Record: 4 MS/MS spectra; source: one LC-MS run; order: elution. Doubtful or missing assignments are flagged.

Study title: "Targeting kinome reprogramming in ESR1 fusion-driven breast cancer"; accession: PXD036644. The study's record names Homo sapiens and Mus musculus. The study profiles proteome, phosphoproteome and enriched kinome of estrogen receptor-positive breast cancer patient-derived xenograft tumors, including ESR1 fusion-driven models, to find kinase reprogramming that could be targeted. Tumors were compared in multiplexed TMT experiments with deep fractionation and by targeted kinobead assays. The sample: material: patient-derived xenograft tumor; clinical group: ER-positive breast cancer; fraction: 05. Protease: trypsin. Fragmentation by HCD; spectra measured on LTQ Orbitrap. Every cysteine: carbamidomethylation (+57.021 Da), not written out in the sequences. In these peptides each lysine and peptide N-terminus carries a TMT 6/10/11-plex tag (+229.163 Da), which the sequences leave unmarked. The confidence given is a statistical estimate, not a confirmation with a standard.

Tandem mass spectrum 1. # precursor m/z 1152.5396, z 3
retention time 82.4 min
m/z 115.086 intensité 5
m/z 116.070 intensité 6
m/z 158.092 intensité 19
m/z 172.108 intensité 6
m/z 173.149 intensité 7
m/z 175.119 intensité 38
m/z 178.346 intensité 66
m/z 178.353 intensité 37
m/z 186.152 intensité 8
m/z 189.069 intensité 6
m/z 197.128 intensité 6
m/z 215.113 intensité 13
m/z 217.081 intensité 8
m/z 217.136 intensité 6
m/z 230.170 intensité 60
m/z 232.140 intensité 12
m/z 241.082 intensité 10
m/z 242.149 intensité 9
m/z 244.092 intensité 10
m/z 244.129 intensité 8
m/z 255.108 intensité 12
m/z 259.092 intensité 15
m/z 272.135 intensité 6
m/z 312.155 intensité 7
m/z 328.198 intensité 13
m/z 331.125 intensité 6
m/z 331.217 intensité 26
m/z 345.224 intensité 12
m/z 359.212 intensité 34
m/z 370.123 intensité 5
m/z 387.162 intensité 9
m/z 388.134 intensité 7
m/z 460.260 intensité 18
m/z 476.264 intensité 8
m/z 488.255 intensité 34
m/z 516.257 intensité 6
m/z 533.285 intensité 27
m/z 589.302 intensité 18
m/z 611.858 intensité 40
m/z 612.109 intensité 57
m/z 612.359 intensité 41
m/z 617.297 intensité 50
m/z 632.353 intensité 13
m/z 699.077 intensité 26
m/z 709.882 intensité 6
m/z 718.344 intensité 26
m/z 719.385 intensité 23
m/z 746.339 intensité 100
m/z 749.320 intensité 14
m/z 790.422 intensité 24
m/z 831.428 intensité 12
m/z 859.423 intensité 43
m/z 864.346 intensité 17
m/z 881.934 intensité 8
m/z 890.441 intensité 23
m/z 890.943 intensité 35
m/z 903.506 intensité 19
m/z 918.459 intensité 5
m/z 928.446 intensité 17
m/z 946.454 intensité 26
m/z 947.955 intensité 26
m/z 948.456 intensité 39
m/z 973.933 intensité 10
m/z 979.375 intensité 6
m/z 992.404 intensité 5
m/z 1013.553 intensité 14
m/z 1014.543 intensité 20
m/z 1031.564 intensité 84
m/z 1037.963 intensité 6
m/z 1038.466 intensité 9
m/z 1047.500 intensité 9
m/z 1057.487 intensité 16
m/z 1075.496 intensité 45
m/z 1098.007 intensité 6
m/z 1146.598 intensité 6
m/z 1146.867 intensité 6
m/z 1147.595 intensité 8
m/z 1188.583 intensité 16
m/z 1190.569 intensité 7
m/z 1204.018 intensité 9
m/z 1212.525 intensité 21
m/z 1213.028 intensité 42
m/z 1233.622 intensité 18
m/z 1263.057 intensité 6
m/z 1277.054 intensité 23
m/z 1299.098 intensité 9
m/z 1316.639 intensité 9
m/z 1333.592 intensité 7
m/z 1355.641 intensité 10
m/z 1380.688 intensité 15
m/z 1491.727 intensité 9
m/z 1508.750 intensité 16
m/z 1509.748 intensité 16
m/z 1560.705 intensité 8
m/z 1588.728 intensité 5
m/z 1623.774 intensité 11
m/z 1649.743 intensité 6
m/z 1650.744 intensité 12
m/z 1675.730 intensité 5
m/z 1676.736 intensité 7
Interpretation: EEEEISELQEDDRDQFSDQLASVGMLGR at M+1
Match probability: 90%
Competing matches: n/a
Chemical formula: C140[13C]4H229N38[15N]O57S | Bond coverage: 26 of 27
Explained peaks: {"175.119": "y1", "232.140": "y2", "345.224": "y3", "476.264": "y4", "533.285": "y5", "632.353": "y6", "719.385": "y7", "790.422": "y8", "903.506": "y9", "1031.564": "y10", "1146.598": "y11", "1233.622": "y12", "1380.688": "y13", "1508.750": "y14", "1623.774": "y15", "890.441": "y16++", "947.955": "y17++", "1190.569": "y21++", "359.212": "b1", "488.255": "b2", "617.297": "b3", "746.339": "b4", "859.423": "b5", "946.454": "b6", "1075.496": "b7", "1188.583": "b8", "1316.639": "b9", "1560.705": "b11", "1675.730": "b12", "973.933": "b14++", "1037.963": "b15++", "1212.525": "b18++", "158.092": "y1-NH3", "215.113": "y2-NH3", "328.198": "y3-NH3", "516.257": "y5-NH3", "1013.553": "y10-H2O", "1014.543": "y10-NH3", "1491.727": "y14-NH3", "881.934": "y16-NH3++", "928.446": "b6-H2O", "1057.487": "b7-H2O", "1204.018": "b18-NH3++", "331.217": "a1", "460.260": "a2", "589.302": "a3", "718.344": "a4", "831.428": "a5", "918.459": "a6", "1047.500": "a7", "189.069": "internal GM", "217.081": "internal SE", "241.082": "internal EE-H2O", "242.149": "internal LQ", "244.092": "internal DQ", "244.129": "internal SVG", "259.092": "internal EE", "272.135": "internal DR", "331.125": "internal SDQ", "370.123": "internal EEE-H2O", "387.162": "internal DDR", "388.134": "internal EEE", "230.170": "cleaved tag", "890.943": "y16++ 13C", "948.456": "y17++ 13C", "1038.466": "b15++ 13C", "1147.595": "y11 13C", "1213.028": "b18++ 13C", "1509.748": "y14 13C", "1676.736": "b12 13C"}

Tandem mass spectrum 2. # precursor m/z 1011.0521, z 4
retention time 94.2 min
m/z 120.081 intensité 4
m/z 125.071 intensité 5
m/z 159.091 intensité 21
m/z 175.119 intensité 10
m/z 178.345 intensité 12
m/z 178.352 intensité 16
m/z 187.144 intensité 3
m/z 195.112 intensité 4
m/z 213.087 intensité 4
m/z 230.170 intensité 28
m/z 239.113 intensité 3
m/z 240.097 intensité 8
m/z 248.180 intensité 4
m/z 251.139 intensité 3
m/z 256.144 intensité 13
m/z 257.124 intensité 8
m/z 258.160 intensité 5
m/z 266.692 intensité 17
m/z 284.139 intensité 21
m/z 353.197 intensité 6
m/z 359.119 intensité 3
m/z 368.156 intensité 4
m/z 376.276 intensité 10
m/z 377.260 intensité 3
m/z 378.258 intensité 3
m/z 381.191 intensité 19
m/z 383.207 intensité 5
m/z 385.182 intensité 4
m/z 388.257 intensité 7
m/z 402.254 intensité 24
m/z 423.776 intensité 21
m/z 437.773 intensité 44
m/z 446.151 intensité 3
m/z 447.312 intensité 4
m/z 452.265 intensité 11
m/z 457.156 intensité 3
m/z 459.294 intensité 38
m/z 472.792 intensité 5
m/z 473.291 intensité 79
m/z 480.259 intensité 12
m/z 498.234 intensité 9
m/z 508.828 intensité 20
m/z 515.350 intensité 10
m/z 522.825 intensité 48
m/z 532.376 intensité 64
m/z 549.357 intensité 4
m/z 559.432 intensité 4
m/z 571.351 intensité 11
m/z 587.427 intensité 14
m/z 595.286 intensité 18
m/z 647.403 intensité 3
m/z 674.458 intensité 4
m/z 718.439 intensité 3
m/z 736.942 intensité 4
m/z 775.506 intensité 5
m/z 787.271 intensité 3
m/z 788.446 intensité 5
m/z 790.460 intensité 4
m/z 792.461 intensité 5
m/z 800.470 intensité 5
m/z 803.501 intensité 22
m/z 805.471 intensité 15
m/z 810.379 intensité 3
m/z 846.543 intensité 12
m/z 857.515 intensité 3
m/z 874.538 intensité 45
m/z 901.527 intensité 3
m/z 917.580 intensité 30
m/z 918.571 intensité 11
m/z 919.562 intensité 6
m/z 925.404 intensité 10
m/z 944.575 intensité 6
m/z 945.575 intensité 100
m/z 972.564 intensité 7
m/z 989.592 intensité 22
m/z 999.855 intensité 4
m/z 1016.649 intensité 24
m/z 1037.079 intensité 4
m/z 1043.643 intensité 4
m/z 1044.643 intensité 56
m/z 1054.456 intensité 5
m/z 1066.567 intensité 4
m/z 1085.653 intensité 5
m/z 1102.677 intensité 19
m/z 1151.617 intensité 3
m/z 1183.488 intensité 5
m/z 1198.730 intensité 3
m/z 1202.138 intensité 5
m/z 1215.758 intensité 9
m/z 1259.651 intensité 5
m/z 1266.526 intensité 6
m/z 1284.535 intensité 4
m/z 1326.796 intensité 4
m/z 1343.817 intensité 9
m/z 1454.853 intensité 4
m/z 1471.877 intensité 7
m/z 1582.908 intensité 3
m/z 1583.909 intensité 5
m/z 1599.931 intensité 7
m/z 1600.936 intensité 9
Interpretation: KSEAAVPPWVDTN[Deamidated]DEETIQQQILALSADKR
Match probability: 50%
Competing matches: KSEAAVPPWVDTNDEETIQQQILALSADKR at M+1 (45%)
Species: Homo sapiens
Explained peaks for the first candidate: {"175.119": "y1", "532.376": "y2", "266.692": "y2++", "647.403": "y3", "718.439": "y4", "805.471": "y5", "989.592": "y7", "1102.677": "y8", "1215.758": "y9", "1343.817": "y10", "1471.877": "y11", "1599.931": "y12", "800.470": "y12++", "1202.138": "y19++", "1259.651": "y20++", "999.855": "y24+++", "587.427": "b1", "674.458": "b2", "803.501": "b3", "402.254": "b3++", "874.538": "b4", "437.773": "b4++", "945.575": "b5", "473.291": "b5++", "1044.643": "b6", "522.825": "b6++", "571.351": "b7++", "515.350": "y2-NH3", "788.446": "y5-NH3", "901.527": "y6-NH3", "972.564": "y7-NH3", "1085.653": "y8-NH3", "1198.730": "y9-NH3", "1326.796": "y10-NH3", "1454.853": "y11-NH3", "1582.908": "y12-NH3", "857.515": "b4-NH3", "559.432": "a1", "775.506": "a3", "846.543": "a4", "917.580": "a5", "1016.649": "a6", "195.112": "internal PP", "256.144": "internal PW-CO", "257.124": "internal QQ", "284.139": "internal PW", "381.191": "internal PPW", "383.207": "internal PWV", "385.182": "internal QQQ", "480.259": "internal VPPW", "498.234": "internal PWVD", "595.286": "internal PPWVD", "159.091": "imm(W)", "230.170": "cleaved tag", "1583.909": "y12-NH3 13C", "1600.936": "y12 13C"}

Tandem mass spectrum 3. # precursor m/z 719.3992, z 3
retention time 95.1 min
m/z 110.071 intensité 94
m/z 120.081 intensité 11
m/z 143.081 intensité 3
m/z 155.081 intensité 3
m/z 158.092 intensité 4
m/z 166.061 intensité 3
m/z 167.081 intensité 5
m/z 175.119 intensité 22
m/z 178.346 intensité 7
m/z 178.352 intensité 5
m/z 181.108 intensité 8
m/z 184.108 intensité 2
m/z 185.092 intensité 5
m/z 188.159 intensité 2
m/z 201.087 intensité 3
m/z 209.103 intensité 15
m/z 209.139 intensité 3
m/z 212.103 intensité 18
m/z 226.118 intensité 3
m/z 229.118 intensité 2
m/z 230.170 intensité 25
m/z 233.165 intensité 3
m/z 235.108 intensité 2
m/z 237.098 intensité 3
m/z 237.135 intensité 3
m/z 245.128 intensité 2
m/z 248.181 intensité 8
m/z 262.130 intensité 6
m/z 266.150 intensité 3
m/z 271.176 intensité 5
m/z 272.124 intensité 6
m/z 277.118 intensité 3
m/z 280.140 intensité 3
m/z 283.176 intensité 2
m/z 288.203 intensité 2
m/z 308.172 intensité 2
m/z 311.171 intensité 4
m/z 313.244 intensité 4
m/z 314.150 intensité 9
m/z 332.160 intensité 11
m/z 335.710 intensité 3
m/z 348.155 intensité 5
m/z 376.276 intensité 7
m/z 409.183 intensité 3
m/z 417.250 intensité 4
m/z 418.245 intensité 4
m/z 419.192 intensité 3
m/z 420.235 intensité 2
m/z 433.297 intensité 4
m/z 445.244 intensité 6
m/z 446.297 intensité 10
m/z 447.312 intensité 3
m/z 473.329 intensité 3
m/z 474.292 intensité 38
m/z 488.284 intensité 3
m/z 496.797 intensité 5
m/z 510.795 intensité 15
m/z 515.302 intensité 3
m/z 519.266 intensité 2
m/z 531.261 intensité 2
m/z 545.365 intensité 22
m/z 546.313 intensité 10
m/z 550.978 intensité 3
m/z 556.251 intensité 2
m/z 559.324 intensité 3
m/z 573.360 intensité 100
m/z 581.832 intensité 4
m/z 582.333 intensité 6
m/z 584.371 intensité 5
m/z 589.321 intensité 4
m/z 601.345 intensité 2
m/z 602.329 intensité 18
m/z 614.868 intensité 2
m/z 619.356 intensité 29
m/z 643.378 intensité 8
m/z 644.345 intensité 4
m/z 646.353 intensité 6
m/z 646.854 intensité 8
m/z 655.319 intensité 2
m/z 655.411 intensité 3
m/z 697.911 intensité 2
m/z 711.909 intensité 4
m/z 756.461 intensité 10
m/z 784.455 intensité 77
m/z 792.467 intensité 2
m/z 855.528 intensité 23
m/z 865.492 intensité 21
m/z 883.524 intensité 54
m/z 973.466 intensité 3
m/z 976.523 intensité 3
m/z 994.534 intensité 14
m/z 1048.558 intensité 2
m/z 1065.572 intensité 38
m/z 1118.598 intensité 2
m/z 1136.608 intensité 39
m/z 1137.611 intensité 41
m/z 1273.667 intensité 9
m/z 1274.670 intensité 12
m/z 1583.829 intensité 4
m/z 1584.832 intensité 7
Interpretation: PFVPNVHAAEFVPSFLR
Match probability: 99%
Competing matches: n/a
Chemical formula: C101[13C]4H155N24[15N]O24 | Bond coverage: 11 of 16
Explained peaks: {"175.119": "y1", "288.203": "y2", "619.356": "y5", "865.492": "y7", "994.534": "y8", "1065.572": "y9", "1136.608": "y10", "1273.667": "y11", "1583.829": "y14", "474.292": "b2", "573.360": "b3", "784.455": "b5", "883.524": "b6", "510.795": "b7++", "546.313": "b8++", "581.832": "b9++", "646.353": "b10++", "158.092": "y1-NH3", "271.176": "y2-NH3", "418.245": "y3-NH3", "601.345": "y5-H2O", "602.329": "y5-NH3", "976.523": "y8-H2O", "1118.598": "y10-H2O", "1274.670": "b10-NH3", "446.297": "a2", "545.365": "a3", "756.461": "a5", "855.528": "a6", "143.081": "internal AA", "167.081": "internal PS-H2O", "181.108": "internal HA-CO", "184.108": "internal PN-CO", "185.092": "internal PS", "201.087": "internal AE", "209.103": "internal HA", "209.139": "internal VH-CO", "212.103": "internal PN", "235.108": "internal SF", "237.135": "internal VH", "272.124": "internal AAE", "277.118": "internal EF", "280.140": "internal HAA", "308.172": "internal VHA", "311.171": "internal VPN", "314.150": "internal PSF-H2O", "332.160": "internal PSF", "348.155": "internal AEF", "409.183": "internal HAAE", "419.192": "internal AAEF", "445.244": "internal PSFL", "519.266": "internal PNVHA", "110.071": "imm(H)", "120.081": "imm(F)", "230.170": "cleaved tag", "582.333": "b9++ 13C", "646.854": "b10++ 13C", "1137.611": "y10 13C", "1584.832": "y14 13C"}

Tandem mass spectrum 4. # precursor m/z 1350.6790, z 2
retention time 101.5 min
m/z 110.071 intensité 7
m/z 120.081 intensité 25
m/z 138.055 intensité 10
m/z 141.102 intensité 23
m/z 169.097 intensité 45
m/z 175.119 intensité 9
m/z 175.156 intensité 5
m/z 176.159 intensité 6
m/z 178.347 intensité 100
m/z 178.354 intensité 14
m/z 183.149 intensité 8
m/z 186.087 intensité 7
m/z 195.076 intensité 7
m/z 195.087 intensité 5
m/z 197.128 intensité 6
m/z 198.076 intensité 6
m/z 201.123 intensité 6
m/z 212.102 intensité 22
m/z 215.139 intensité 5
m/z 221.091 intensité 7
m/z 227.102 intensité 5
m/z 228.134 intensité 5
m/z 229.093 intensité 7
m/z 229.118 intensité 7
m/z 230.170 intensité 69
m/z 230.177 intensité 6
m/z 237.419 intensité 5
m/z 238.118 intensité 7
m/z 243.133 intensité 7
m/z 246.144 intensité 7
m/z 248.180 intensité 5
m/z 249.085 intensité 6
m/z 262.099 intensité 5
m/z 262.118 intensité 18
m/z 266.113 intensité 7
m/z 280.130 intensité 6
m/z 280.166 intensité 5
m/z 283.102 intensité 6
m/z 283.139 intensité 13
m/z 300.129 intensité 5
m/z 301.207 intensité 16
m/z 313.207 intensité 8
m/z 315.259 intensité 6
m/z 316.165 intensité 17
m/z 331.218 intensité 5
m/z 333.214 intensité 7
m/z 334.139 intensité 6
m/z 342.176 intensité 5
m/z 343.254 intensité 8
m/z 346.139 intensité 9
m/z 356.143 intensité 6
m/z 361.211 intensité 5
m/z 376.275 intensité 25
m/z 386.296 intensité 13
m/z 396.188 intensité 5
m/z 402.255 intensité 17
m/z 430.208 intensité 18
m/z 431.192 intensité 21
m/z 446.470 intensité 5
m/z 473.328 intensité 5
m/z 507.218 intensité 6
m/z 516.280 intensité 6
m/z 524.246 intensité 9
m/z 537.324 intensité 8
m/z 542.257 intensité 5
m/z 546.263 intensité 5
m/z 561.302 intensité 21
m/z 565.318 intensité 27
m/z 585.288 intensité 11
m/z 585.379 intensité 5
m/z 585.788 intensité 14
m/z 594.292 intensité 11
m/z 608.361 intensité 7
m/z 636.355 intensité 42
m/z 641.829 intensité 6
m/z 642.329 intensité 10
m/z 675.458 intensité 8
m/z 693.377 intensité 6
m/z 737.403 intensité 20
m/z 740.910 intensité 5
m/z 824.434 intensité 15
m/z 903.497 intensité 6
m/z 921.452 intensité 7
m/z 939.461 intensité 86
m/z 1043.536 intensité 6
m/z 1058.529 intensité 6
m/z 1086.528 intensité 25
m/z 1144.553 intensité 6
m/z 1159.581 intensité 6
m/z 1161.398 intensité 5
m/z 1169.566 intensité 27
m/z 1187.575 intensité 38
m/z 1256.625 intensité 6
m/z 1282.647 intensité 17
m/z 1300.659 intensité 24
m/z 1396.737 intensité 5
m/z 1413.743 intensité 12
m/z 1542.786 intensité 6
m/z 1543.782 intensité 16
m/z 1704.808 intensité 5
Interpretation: ATYATSDFTLLELNNAANPAFNL
Match probability: 99%
Competing matches: n/a
Chemical formula: C119[13C]4H187N28[15N]O39 | Bond coverage: 14 of 22 | Species: Achromobacter lyticus
Explained peaks: {"246.144": "y2", "561.302": "y5", "301.207": "b1", "402.255": "b2", "565.318": "b3", "636.355": "b4", "737.403": "b5", "824.434": "b6", "939.461": "b7", "1086.528": "b8", "1187.575": "b9", "1300.659": "b10", "1413.743": "b11", "1542.786": "b12", "228.134": "y2-H2O", "229.118": "y2-NH3", "921.452": "b7-H2O", "1169.566": "b9-H2O", "1282.647": "b10-H2O", "537.324": "a3", "608.361": "a4", "1058.529": "a8", "1159.581": "a9", "283.139": "internal ANP", "300.129": "internal NNA", "316.165": "internal PAF", "342.176": "internal LNN", "430.208": "internal NPAF", "120.081": "imm(F)", "230.170": "cleaved tag"}